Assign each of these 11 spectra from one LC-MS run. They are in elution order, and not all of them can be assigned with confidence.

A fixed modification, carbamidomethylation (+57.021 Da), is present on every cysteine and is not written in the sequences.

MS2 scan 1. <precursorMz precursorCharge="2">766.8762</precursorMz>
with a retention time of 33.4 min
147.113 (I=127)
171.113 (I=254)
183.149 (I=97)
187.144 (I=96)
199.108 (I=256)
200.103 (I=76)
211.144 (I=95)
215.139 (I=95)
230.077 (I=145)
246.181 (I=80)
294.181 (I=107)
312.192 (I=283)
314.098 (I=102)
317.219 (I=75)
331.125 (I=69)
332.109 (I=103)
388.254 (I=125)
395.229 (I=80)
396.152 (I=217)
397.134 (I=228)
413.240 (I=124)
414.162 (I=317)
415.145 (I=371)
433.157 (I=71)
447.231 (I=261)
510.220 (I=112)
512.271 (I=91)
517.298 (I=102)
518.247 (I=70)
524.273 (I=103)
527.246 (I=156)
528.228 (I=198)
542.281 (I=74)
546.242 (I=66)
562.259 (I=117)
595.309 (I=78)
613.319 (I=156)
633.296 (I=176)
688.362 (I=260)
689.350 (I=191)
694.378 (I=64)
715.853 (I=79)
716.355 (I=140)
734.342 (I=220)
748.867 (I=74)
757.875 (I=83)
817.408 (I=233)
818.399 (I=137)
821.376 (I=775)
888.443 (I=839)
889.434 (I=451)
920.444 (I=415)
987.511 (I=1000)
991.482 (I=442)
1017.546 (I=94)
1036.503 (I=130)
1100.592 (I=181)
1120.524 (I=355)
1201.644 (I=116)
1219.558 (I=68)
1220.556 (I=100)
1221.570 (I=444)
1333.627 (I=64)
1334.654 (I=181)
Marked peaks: 147.113: y_1 +K | 246.181: y_2 +V | 317.219: y_3 +A | 388.254: y_4 +A | 517.298: y_5 +E | 688.362: y_7 +GN | 817.408: y_8 +E | 888.443: y_9 +A | 987.511: y_10 +V | 1100.592: y_11 +I | 1201.644: y_12 +T | 332.109: b_3 +DN(+0.98)T | 433.157: b_4 +T | 546.242: b_5 +I | 314.098: b_3-H2O | 415.145: b_4-H2O | 528.228: b_5-H2O | 518.247: a_5 | 757.875: parent-H2O^2+ | 413.240: internal IVAE
Best match: DN(+0.98)TTIVAEGNEAAVK
ID confidence: 80%
Precursor neutral mass: 1531.738 Da

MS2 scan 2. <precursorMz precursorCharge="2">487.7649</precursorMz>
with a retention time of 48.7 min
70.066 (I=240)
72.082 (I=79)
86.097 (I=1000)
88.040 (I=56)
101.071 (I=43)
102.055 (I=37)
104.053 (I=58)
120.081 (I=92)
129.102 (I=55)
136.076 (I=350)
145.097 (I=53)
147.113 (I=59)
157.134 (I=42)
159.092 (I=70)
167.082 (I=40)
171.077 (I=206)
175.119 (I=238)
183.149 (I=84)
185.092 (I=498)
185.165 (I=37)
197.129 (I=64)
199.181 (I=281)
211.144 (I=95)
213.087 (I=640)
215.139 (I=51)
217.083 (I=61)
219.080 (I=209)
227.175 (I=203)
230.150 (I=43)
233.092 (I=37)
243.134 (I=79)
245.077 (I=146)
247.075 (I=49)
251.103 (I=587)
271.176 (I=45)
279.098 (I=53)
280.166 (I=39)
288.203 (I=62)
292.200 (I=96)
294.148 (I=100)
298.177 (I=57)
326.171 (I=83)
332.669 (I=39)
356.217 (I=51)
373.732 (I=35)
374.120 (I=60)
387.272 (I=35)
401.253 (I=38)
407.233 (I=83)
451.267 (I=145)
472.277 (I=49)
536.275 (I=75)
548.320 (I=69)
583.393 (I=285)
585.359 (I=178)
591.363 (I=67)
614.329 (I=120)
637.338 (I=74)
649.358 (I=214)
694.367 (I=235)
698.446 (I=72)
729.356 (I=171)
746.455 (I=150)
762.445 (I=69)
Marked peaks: 147.113: y_1 +K | 294.148: y_2 +M(+15.99) | 407.233: y_3 +L | 536.275: y_4 +E | 649.358: y_5 +L | 762.445: y_6 +I | 213.087: b_2 +(+26.02)-DA | 326.171: b_3 +I | 129.102: y_1-H2O | 230.150: y_2-CH4SO | 472.277: y_4-CH4SO | 585.359: y_5-CH4SO | 698.446: y_6-CH4SO | 185.092: a_2 | 298.177: a_3 | 356.217: internal ILE | 86.097: imm(L/I) | 88.040: imm(D) | 102.055: imm(E) | 104.053: imm(M)
Best match: (+26.02)-DAILELM(+15.99)K
ID confidence: 85%
Theoretical neutral mass: 973.5154 Da; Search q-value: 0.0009; Precursor neutral mass: 973.515 Da

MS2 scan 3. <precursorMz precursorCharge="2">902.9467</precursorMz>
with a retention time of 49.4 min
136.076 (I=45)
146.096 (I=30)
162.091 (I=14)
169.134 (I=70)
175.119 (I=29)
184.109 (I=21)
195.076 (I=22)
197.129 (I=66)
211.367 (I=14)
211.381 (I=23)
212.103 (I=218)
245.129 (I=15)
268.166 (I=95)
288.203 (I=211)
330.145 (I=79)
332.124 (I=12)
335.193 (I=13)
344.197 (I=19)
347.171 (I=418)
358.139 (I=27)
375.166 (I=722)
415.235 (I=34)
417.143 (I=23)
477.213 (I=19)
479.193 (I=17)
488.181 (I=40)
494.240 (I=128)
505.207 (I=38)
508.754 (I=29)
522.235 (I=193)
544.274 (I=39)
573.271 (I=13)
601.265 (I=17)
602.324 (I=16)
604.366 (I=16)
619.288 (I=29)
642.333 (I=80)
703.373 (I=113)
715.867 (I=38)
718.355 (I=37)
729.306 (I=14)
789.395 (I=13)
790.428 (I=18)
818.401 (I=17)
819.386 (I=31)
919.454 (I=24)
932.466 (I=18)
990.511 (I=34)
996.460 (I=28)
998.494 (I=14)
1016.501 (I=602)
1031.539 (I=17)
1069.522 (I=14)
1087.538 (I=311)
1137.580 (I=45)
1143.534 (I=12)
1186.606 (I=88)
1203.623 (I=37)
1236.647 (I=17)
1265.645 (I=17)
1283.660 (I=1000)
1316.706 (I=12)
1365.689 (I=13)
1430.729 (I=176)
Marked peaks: 175.119: y_1 +R | 288.203: y_2 +I | 602.324: y_5 +AQD | 703.373: y_6 +T | 818.401: y_7 +D | 919.454: y_8 +T | 1016.501: y_9 +P | 508.754: y_9^2+ | 1087.538: y_10 +A | 544.274: y_10^2+ | 1186.606: y_11 +V | 1283.660: y_12 +P | 642.333: y_12^2+ | 1430.729: y_13 +F | 715.867: y_13^2+ | 212.103: b_2 +(+26.02)-QG | 375.166: b_3 +Y | 522.235: b_4 +F | 619.288: b_5 +P | 718.355: b_6 +V | 789.395: b_7 +A | 998.494: y_9-H2O | 1069.522: y_10-H2O | 1265.645: y_12-H2O | 195.076: b_2-NH3 | 358.139: b_3-NH3 | 505.207: b_4-NH3 | 184.109: a_2 | 347.171: a_3 | 494.240: a_4 | 169.134: internal PV-CO | 197.129: internal PV | 245.129: internal FP | 268.166: internal PVA | 344.197: internal FPV | 415.235: internal FPVA | 136.076: imm(Y)
Best match: (+26.02)-QGYFPVAPTDTAQDIR
ID confidence: 90%
Theoretical neutral mass: 1803.8792 Da; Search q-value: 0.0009; Precursor neutral mass: 1803.879 Da

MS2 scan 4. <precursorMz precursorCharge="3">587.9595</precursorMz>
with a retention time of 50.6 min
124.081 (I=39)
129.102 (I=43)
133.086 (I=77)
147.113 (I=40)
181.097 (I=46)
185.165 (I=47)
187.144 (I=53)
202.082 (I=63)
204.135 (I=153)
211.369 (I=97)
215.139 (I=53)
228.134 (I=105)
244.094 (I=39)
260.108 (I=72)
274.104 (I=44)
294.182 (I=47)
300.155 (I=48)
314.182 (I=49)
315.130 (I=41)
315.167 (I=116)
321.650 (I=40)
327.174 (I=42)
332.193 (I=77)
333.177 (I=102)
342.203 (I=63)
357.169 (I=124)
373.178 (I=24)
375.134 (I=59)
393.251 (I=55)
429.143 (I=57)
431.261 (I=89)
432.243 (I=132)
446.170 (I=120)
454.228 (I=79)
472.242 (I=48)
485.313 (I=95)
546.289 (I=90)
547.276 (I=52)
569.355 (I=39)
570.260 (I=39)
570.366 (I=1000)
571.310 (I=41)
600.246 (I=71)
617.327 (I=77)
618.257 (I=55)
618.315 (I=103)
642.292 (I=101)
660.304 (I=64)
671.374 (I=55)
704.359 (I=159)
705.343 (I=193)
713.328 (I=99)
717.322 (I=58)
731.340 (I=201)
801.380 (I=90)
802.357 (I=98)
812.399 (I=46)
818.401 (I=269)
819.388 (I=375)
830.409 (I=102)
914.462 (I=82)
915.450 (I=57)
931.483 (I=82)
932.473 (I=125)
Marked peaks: 147.113: y_1 +K | 204.135: y_2 +G | 332.193: y_3 +Q | 431.261: y_4 +V | 546.289: y_5 +D | 617.327: y_6 +A | 704.359: y_7 +S | 819.388: y_8 +N(+0.98) | 932.473: y_9 +I | 260.108: b_2 +MQ | 375.134: b_3 +D | 446.170: b_4 +A | 660.304: b_6 +IT | 731.340: b_7 +A | 830.409: b_8 +V | 129.102: y_1-H2O | 314.182: y_3-H2O | 315.167: y_3-NH3 | 801.380: y_8-H2O | 802.357: y_8-NH3 | 914.462: y_9-H2O | 915.450: y_9-NH3 | 429.143: b_4-NH3 | 642.292: b_6-H2O | 713.328: b_7-H2O | 812.399: b_8-H2O | 187.144: internal IT-CO | 215.139: internal IT | 228.134: internal VQ | 244.094: internal QD | 274.104: internal N(+0.98)SA | 300.155: internal DAI | 315.130: internal QDA
Best match: MQDAITAVIN(+0.98)SADVQGK
ID confidence: 95%
Formula: C73H124N20O28S; Theoretical neutral mass: 1760.8615 Da; Precursor neutral mass: 1760.857 Da

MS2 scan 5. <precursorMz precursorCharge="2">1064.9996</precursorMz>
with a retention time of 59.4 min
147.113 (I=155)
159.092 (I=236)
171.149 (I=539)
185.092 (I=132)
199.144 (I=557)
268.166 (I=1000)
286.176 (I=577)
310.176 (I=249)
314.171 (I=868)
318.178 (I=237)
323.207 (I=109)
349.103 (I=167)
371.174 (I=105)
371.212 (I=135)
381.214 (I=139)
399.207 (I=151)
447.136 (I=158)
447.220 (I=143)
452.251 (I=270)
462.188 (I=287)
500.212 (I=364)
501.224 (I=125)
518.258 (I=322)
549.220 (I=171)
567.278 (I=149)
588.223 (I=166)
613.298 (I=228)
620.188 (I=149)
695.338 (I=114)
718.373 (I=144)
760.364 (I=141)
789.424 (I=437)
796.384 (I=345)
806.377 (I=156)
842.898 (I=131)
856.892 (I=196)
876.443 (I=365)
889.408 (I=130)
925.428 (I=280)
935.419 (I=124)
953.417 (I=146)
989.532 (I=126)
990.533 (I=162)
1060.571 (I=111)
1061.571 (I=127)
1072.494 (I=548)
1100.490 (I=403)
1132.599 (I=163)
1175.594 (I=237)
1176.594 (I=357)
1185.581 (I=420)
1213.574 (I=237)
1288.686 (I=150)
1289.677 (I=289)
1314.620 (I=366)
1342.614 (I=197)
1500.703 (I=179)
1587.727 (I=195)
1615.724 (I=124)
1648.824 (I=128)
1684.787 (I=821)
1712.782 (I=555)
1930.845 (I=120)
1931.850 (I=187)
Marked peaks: 147.113: y_1 +K | 310.176: y_2 +Y | 381.214: y_3 +A | 452.251: y_4 +A | 567.278: y_5 +D | 695.338: y_6 +Q | 796.384: y_7 +T | 925.428: y_8 +E | 1072.494: y_9 +F | 1185.581: y_10 +L | 1314.620: y_11 +E | 1500.703: y_12 +W | 1615.724: y_13 +S(+27.99) | 1712.782: y_14 +P | 856.892: y_14^2+ | 1930.845: y_16 +SM | 199.144: b_2 +VV | 286.176: b_3 +S | 268.166: b_3-H2O | 399.207: b_4-H2O | 171.149: a_2 | 159.092: imm(W) | 1931.850: y_16 13C
Best match: VVSMPS(+27.99)WELFETQDAAYK
ID confidence: 90%
Formula: C97H141N21O31S; Theoretical neutral mass: 2127.9823 Da; Precursor neutral mass: 2127.985 Da

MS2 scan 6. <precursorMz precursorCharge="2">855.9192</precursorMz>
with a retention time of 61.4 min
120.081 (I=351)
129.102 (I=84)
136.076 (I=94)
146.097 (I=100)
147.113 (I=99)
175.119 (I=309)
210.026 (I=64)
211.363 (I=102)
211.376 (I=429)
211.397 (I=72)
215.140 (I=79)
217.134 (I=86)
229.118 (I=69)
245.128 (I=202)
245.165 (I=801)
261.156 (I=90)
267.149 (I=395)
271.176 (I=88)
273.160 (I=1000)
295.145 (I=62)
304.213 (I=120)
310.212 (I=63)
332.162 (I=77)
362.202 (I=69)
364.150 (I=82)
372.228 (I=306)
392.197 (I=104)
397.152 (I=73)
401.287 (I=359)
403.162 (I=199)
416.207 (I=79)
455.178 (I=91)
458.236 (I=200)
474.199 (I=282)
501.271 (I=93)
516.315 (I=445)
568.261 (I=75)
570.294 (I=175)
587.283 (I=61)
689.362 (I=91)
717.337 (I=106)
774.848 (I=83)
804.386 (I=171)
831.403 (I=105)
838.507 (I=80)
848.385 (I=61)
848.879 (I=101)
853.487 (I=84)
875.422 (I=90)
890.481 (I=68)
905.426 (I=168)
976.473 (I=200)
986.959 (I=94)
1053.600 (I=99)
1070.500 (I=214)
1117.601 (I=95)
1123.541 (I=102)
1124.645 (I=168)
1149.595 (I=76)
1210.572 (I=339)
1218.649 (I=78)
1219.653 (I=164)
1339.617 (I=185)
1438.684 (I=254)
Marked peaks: 147.113: y_1 +K | 261.156: y_2 +N | 362.202: y_3 +T | 689.362: y_7 | 804.386: y_8 +D | 875.422: y_9 +A | 976.473: y_10 +T | 1123.541: y_11 +F | 1210.572: y_12 +S | 1339.617: y_13 +E | 1438.684: y_14 +V | 273.160: b_2 +(+26.02)-VF | 372.228: b_3 +V | 501.271: b_4 +E | 129.102: y_1-H2O | 570.294: b_5-H2O | 245.165: a_2 | 229.118: internal VE | 364.150: internal ESF | 120.081: imm(F)
Best match: (+26.02)-VFVESFTADGGNVTNK
ID confidence: 80%
Precursor neutral mass: 1709.824 Da

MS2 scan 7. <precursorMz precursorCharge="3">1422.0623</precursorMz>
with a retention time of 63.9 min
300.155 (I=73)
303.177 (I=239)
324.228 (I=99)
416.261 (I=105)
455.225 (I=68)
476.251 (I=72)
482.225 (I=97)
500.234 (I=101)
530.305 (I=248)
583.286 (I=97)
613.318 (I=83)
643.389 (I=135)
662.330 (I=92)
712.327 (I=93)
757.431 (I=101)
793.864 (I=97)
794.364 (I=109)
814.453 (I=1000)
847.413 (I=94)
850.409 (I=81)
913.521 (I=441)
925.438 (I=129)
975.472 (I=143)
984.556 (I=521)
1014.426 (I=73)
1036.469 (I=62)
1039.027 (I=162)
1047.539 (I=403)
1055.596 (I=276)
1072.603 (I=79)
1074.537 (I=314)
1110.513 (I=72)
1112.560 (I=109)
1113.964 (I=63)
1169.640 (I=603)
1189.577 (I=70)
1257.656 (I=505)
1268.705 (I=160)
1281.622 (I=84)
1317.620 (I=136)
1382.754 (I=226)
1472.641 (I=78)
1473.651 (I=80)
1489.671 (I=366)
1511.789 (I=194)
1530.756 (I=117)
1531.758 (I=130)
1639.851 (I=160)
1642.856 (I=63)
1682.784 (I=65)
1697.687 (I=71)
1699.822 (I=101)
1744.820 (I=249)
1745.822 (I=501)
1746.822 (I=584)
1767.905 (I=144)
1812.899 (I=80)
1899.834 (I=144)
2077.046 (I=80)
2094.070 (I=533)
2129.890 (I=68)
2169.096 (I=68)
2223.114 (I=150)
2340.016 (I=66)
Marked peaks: 303.177: y_2 +QR | 416.261: y_3 +I | 530.305: y_4 +N | 643.389: y_5 +L | 757.431: y_6 +N | 814.453: y_7 +G | 913.521: y_8 +V | 984.556: y_9 +A | 1055.596: y_10 +A | 1169.640: y_11 +N | 1268.705: y_12 +V | 1382.754: y_13 +N | 1511.789: y_14 +E | 1639.851: y_15 +Q | 1767.905: y_16 +Q | 2094.070: y_19 +PTQ | 1047.539: y_19^2+ | 2223.114: y_20 +E | 476.251: b_4 | 662.330: b_5 +W | 847.413: b_7 +GQ | 975.472: b_8 +Q | 1074.537: b_9 +V | 1317.620: b_11 +NE | 1489.671: b_13 +GD | 1699.822: b_15 +PI | 1812.899: b_16 +L | 2077.046: y_19-NH3 | 1039.027: y_19-NH3^2+ | 1472.641: b_13-NH3 | 1682.784: b_15-NH3 | 324.228: internal PIL | 455.225: internal PTQQ | 583.286: internal PTQQQ | 712.327: internal PTQQQE | 1473.651: b_13-NH3 13C
Best match: IYAQWGQQVNEGDPILLLEPTQQQENVNAAVGNLNIQR at M+3
ID confidence: 99%
Formula: C186H294N54O61; Theoretical neutral mass: 4260.1563 Da; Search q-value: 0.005; Precursor neutral mass: 4263.165 Da (M+3 peak)

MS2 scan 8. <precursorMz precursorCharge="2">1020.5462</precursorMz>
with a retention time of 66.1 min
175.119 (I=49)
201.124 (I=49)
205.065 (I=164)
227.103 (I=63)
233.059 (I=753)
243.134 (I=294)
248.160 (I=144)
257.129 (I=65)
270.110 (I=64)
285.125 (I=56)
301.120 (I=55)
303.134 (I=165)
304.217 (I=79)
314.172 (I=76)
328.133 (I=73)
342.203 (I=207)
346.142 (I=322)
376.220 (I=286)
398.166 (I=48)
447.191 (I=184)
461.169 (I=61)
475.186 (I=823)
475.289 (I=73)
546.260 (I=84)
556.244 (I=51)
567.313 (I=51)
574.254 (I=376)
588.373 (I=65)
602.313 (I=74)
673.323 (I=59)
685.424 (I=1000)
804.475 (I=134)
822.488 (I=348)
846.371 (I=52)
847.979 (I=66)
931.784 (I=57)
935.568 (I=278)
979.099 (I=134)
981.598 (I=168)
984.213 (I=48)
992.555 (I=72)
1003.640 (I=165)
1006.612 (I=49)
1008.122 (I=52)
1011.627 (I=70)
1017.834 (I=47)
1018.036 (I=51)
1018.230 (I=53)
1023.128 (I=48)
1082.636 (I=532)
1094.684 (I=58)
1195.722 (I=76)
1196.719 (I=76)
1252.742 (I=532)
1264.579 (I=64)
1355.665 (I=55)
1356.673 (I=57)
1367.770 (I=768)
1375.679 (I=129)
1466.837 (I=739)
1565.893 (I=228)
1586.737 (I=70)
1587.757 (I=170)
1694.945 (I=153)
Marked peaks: 248.160: y_2 +TK | 376.220: y_4 +GA | 475.289: y_5 +V | 588.373: y_6 +L | 685.424: y_7 +P | 822.488: y_8 +H | 935.568: y_9 +L | 1082.636: y_10 +F | 1195.722: y_11 +L | 1252.742: y_12 +G | 1367.770: y_13 +D | 1466.837: y_14 +V | 1565.893: y_15 +V | 1694.945: y_16 +E | 847.979: y_16^2+ | 804.475: y_8-H2O | 243.134: internal LE | 314.172: internal ALE | 342.203: internal LEV | 1196.719: y_11 13C
Best match: CALEVVDGLFLHPLVGATK at M+1
ID confidence: 90%
Formula: C93H151N23O26S; Theoretical neutral mass: 2038.0921 Da; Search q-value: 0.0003; Precursor neutral mass: 2039.078 Da (M+1 peak)

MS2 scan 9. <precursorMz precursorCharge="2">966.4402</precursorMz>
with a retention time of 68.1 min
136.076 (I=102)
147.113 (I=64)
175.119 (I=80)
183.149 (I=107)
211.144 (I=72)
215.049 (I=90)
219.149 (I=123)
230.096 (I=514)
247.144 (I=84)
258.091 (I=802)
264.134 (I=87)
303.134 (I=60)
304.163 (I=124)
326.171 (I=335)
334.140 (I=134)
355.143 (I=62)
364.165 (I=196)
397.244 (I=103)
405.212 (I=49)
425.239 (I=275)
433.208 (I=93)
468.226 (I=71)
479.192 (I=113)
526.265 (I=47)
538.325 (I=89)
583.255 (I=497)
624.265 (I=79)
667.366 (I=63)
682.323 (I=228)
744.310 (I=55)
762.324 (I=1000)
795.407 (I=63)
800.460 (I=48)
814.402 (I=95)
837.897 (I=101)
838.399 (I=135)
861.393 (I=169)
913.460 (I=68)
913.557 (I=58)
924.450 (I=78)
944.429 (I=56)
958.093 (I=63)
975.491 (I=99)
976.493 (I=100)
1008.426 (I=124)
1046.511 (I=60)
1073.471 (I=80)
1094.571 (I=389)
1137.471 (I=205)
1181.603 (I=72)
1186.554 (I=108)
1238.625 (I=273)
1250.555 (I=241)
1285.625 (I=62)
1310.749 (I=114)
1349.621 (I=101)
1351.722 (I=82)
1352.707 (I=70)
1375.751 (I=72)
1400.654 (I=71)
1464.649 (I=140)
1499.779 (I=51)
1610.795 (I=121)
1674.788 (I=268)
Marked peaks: 147.113: y_1 +K | 364.165: y_3 +GC | 479.192: y_4 +D | 762.324: y_6 +PW | 861.393: y_7 +V | 1008.426: y_8 +M(+15.99) | 1137.471: y_9 +E | 1250.555: y_10 +L | 1349.621: y_11 +V | 1464.649: y_12 +D | 1674.788: y_14 +PL | 837.897: y_14^2+ | 258.091: b_2 +(+26.02)-AC | 355.143: b_3 +P | 468.226: b_4 +L | 583.255: b_5 +D | 682.323: b_6 +V | 795.407: b_7 +L | 924.450: b_8 +E | 744.310: y_6-H2O | 944.429: y_8-CH4SO | 1073.471: y_9-CH4SO | 1186.554: y_10-CH4SO | 1285.625: y_11-CH4SO | 1400.654: y_12-CH4SO | 1610.795: y_14-CH4SO | 230.096: a_2 | 183.149: internal PL-CO | 211.144: internal PL | 326.171: internal PLD | 425.239: internal PLDV | 538.325: internal PLDVL | 667.366: internal PLDVLE | 838.399: y_14^2+ 13C
Best match: (+26.02)-ACPLDVLEM(+15.99)VPWDGCK
ID confidence: 90%
Theoretical neutral mass: 1930.8627 Da; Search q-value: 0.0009; Precursor neutral mass: 1930.866 Da

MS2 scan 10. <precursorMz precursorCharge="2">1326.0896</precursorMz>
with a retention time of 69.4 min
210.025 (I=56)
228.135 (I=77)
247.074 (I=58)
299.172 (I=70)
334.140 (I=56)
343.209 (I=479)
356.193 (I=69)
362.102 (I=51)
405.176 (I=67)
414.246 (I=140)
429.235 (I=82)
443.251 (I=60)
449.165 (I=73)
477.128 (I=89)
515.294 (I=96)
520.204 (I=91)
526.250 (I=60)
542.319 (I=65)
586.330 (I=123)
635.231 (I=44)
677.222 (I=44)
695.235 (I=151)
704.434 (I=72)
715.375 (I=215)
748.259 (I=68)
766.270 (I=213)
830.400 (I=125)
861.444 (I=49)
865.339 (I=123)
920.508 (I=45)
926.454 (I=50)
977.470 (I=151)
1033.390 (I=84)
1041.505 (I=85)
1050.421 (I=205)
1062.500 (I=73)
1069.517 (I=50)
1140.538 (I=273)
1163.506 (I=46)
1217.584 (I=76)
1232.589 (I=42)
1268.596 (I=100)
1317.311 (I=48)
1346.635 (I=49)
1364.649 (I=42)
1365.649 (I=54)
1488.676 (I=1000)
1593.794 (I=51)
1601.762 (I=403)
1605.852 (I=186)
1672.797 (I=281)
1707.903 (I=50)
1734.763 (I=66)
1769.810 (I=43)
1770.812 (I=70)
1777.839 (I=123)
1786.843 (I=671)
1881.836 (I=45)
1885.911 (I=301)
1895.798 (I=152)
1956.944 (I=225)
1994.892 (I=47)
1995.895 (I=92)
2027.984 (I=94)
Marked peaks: 343.209: y_3 +PAR | 414.246: y_4 +A | 515.294: y_5 +T | 586.330: y_6 +A | 715.375: y_7 +E | 830.400: y_8 +D | 977.470: y_9 +F | 1140.538: y_10 +Y | 1268.596: y_11 +Q | 1488.676: y_13 +YG | 1601.762: y_14 +I | 1672.797: y_15 +A | 1786.843: y_16 +N | 1885.911: y_17 +V | 1956.944: y_18 +A | 2027.984: y_19 +A | 247.074: b_2 +DM | 362.102: b_3 +N(+0.98) | 477.128: b_4 +D | 695.235: b_6 +FA | 766.270: b_7 +A | 865.339: b_8 +V | 1050.421: b_10 +NA | 1163.506: b_11 +I | 1769.810: y_16-NH3 | 677.222: b_6-H2O | 748.259: b_7-H2O | 1033.390: b_10-NH3 | 299.172: internal NAI | 334.140: internal DFA | 356.193: internal AAVN | 405.176: internal DFAA | 449.165: internal N(+0.98)DFA | 1770.812: y_16-NH3 13C
Best match: DMN(+0.98)DFAAVNAIYGQYFDEATAPAR
ID confidence: 98%
Formula: C117H167N29O40S; Theoretical neutral mass: 2650.1646 Da; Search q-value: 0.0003; Precursor neutral mass: 2650.165 Da

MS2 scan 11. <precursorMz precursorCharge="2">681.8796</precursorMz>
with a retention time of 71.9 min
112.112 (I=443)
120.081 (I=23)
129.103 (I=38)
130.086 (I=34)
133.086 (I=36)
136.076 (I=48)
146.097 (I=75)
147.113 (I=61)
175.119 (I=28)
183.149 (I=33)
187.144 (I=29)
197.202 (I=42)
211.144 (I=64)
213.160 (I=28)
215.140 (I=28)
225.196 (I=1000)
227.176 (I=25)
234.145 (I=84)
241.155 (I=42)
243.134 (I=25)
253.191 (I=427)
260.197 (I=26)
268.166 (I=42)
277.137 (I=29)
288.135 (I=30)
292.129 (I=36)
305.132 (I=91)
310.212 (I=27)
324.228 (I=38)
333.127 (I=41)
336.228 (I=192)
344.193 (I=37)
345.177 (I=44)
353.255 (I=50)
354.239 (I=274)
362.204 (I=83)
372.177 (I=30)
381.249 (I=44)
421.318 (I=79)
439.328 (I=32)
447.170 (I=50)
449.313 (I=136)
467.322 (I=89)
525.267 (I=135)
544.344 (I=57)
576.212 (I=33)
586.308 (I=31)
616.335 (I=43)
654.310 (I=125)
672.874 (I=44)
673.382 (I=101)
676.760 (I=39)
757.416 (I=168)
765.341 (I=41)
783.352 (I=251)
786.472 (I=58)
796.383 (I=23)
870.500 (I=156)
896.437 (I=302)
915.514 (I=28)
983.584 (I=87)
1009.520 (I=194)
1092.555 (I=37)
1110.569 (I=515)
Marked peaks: 147.113: y_1 +K | 234.145: y_2 +S | 362.204: y_3 +Q | 525.267: y_4 +Y | 654.310: y_5 +E | 783.352: y_6 +E | 896.437: y_7 +L | 1009.520: y_8 +L | 1110.569: y_9 +T | 253.191: b_2 +(+26.02)-LL | 354.239: b_3 +T | 467.322: b_4 +L | 129.103: y_1-H2O | 130.086: y_1-NH3 | 344.193: y_3-H2O | 345.177: y_3-NH3 | 765.341: y_6-H2O | 1092.555: y_9-H2O | 336.228: b_3-H2O | 449.313: b_4-H2O | 112.112: a_1 | 225.196: a_2 | 439.328: a_4 | 672.874: parent-H2O^2+ | 187.144: internal LT-CO | 215.140: internal LT | 227.176: internal LL | 243.134: internal LE | 292.129: internal YQ | 372.177: internal LEE | 136.076: imm(Y)
Best match: (+26.02)-LLTLLEEYQSK
ID confidence: 70%
Precursor neutral mass: 1361.745 Da

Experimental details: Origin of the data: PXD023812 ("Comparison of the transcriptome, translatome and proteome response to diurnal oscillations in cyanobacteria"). organism=Synechocystis sp. PCC 6803 substr. GT-I. Sample details: strain: PCC 6803 substrain GT-I; material: cells; medium: BG-11; setting: turbidostat photobioreactor, artificial day-night light regime, 7% CO2. Proteolytic enzyme: trypsin. Fragmentation by HCD; spectra measured on Q Exactive HF.